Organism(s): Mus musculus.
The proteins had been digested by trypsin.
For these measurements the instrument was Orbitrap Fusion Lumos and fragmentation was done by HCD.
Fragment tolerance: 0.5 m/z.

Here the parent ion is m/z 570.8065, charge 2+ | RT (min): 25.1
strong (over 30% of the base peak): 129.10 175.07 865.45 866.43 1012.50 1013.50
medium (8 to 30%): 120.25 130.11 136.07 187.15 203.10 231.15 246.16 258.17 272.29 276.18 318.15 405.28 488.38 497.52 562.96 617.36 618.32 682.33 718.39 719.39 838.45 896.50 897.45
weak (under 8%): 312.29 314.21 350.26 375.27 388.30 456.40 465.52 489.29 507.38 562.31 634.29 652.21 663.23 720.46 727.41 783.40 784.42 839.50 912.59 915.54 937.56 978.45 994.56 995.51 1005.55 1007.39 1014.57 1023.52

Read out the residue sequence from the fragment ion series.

Precursor (2+) at m/z 570.8065: neutral mass 1139.598 Da.

y-ion ladder, read starting at the C-terminus, from H2O plus a proton (19.018):
y1 175.07: +156.05 = R
y2 246.16: +71.09 = A
y3 375.27: +129.11 = E
y4 488.38: +113.11 = L/I
y5 617.36: +128.98 = E
y6 718.39: +101.03 = T
y7 865.45: +147.06 = F
y8 1012.50: +147.05 = F
The last y ion falls 128.11 short of MH+, which corresponds to K/Q

Result: KFFTELEAR, 1139.598 Da (calculated). These steps cannot tell L from I or K from Q.

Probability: 0.99
Peak labels: imm F (120.25), y1 (175.07), y2 (246.16), b2-H2O (258.17), b2 (276.18), y3 (375.27), b3-H2O (405.28), y4 (488.38), y4 isotope (489.29), y5 (617.36), y6 (718.39), y7 (865.45), y8-H2O (994.56), y8 (1012.50)